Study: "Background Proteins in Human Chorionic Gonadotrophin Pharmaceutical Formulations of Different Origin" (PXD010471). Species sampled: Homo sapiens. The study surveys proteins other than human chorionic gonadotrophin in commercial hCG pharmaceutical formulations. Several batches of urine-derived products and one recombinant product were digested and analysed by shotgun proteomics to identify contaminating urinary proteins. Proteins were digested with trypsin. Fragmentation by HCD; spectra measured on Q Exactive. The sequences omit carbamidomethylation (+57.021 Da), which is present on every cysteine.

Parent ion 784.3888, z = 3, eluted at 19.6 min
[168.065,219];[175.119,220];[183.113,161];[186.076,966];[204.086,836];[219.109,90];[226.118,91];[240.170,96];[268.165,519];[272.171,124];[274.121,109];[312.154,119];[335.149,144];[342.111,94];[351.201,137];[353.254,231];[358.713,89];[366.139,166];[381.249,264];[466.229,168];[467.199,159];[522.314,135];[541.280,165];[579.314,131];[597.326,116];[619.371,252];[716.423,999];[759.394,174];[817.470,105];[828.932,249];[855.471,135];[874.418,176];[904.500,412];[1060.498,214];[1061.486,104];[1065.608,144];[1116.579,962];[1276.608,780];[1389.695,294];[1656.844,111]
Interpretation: none found
Measured neutral mass: 2350.145 Da